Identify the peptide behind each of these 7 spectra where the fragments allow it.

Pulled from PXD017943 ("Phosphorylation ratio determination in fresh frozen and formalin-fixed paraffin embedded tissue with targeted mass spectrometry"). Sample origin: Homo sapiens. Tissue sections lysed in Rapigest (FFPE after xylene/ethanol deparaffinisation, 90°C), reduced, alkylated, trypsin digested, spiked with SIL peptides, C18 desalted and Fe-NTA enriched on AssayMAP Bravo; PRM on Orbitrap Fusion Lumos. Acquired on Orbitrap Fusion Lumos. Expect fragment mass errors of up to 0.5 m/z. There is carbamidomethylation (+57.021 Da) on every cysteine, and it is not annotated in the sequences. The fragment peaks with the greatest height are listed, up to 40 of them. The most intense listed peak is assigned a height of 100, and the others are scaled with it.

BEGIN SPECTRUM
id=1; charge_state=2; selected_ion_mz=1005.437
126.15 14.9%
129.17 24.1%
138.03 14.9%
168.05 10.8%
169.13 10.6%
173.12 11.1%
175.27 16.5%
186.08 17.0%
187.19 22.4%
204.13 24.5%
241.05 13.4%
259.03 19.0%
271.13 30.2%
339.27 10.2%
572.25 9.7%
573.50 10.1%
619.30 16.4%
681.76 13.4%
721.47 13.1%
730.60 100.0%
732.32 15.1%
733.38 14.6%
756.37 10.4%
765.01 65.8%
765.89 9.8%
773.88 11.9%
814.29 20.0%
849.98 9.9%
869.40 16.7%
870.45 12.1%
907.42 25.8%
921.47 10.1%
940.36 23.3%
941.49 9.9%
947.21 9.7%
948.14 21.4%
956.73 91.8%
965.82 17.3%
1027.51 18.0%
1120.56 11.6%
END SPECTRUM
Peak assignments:
175.27 → y1
572.25 → y4
732.32 → y5
869.40 → y6
940.36 → y7
1027.51 → y8
681.76 → y11(2+)
271.13 → b3
765.01 → y13-H3PO4(2+)
849.98 → y15-H3PO4(2+)
186.08 → a2
956.73 → parent-H3PO4(2+)
941.49 → y7 isotope
Top hit: VNGLPS(+79.97)PTHSAHCSFYR - 90%; else VNGLPSPT(+79.97)HSAHCSFYR - 5%
Too few site-determining ions to place the modification firmly.
Explained intensity: 41% | From protein: Serine/threonine-protein kinase DCLK1 (DCLK1, O15075) | Species: Homo sapiens | Order not fixed by the main ion series: V1-G3, L4-S6, P7-H9, S14-Y16

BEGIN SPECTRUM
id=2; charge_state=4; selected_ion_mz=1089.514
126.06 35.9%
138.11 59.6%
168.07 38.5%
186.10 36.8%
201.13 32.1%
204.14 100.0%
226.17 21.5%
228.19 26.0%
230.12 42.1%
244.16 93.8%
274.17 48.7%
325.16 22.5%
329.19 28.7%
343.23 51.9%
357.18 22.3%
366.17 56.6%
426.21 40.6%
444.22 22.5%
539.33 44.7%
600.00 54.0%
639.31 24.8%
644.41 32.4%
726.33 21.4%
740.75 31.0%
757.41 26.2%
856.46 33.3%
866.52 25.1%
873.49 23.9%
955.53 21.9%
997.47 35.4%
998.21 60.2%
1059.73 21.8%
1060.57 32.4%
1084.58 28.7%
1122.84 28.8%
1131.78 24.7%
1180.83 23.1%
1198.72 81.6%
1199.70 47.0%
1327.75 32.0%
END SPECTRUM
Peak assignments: -
Top hit: unidentified

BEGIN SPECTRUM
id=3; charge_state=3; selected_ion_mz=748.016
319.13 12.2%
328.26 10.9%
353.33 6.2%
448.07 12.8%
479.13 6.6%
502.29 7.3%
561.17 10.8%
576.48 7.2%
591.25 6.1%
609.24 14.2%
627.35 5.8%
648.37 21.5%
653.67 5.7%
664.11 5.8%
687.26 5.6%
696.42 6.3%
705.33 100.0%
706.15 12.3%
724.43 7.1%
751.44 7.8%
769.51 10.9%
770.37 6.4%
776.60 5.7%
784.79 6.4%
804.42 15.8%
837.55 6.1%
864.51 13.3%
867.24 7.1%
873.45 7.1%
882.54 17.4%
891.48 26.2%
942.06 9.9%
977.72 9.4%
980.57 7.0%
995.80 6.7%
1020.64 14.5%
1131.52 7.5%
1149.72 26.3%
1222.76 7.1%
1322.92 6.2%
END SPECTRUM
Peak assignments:
319.13 → y3
448.07 → y4
561.17 → y5
648.37 → y6
705.33 → y7
353.33 → y7(2+)
804.42 → y8
891.48 → y9
1020.64 → y10
1149.72 → y11
479.13 → b4
867.24 → b7
1222.76 → b10
769.51 → b13(2+)
687.26 → y7-H2O
1131.52 → y11-H2O
609.24 → b6-H3PO4
627.35 → b11-H3PO4(2+)
942.06 → b18-H3PO4(2+)
882.54 → y16(2+) or b8-H3PO4
706.15 → y7 isotope
Top hit: TT(+79.97)PVDLCLLEESVGSLEGSR - 85%; else T(+79.97)TPVDLCLLEESVGSLEGSR - 15%
Too few site-determining ions to place the modification firmly.
Explained intensity: 72% | From protein: Protein mono-ADP-ribosyltransferase PARP4 (PARP4, Q9UKK3) | Species: Homo sapiens | Order not fixed by the main ion series: T1-V4, D5-C7, G18-R20

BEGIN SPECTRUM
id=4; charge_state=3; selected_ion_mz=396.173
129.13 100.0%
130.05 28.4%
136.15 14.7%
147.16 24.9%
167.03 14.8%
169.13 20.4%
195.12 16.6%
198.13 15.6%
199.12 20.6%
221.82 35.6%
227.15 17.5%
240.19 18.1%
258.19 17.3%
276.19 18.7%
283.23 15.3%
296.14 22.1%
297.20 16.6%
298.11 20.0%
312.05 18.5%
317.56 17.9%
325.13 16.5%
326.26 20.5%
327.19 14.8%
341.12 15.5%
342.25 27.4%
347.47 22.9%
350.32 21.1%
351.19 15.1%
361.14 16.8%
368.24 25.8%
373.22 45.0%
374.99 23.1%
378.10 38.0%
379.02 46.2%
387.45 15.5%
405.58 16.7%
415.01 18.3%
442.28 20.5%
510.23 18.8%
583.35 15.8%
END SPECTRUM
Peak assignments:
147.16 → y1
276.19 → y2
373.22 → y3
129.13 → y1-H2O
258.19 → y2-H2O
442.28 → y4-H3PO4
221.82 → y4-H3PO4(2+)
Top hit: M(+15.99)LEEKS(+79.97)PEK - 99%
Explained intensity: 28% | From protein: Microtubule-associated protein 1A (MAP1A, P78559) | Species: Homo sapiens | Order not fixed by the main ion series: M1-S6

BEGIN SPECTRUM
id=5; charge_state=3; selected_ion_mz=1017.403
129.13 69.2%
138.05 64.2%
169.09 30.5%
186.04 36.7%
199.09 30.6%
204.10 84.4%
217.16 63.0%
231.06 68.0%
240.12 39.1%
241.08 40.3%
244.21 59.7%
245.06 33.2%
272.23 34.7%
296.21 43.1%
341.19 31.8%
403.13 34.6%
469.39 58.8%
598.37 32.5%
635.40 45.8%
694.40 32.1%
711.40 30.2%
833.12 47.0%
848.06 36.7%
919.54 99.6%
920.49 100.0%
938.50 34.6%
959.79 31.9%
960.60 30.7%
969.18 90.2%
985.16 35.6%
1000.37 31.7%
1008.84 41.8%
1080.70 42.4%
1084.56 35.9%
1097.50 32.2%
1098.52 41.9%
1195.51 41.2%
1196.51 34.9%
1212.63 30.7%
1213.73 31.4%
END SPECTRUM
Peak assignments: -
Top hit: not identified

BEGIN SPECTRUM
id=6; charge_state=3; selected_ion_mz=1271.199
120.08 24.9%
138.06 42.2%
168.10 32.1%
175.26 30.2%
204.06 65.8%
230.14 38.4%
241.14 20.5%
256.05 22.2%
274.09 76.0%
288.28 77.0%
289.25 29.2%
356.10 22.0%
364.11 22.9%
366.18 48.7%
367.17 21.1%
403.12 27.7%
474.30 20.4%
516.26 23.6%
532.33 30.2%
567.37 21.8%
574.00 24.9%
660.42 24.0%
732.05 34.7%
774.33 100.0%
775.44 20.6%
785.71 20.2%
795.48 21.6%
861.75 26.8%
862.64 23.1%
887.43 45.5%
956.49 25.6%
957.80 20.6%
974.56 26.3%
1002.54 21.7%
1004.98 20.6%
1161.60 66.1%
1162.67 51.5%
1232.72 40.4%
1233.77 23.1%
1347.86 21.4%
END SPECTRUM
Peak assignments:
175.26 → y1
288.28 → y2
403.12 → y3
532.33 → y4
660.42 → y5
774.33 → y6
887.43 → y7
1161.60 → y9
1232.72 → y10
1347.86 → y11
230.14 → b2
474.30 → b4
974.56 → b8
956.49 → b8-H2O
120.08 → immonium F
775.44 → y6 isotope
1162.67 → y9 isotope
1233.77 → y10 isotope
Top hit: TQEDEEEISTS(+79.97)PGVSEFVSDAFDACNLNQEDLR - 40%; else TQEDEEEISTSPGVSEFVS(+79.97)DAFDACNLNQEDLR - 35%; else TQEDEEEISTSPGVS(+79.97)EFVSDAFDACNLNQEDLR - 15%; else TQEDEEEIST(+79.97)SPGVSEFVSDAFDACNLNQEDLR - 5%
Too few site-determining ions to place the modification firmly.
From protein: Synapse-associated protein 1 (SYAP1, Q96A49) | Species: Homo sapiens

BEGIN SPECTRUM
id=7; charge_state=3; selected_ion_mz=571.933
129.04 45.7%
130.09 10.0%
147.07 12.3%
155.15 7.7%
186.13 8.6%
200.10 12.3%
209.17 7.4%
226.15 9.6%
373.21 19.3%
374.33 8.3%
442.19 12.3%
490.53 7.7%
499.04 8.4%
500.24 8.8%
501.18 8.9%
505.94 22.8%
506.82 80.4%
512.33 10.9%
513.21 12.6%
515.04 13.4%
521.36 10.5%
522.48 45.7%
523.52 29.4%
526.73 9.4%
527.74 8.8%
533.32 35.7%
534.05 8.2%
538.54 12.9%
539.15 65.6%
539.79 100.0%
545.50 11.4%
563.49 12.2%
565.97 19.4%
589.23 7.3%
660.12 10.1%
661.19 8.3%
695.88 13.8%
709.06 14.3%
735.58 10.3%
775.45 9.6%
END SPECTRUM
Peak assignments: -
Top hit: none found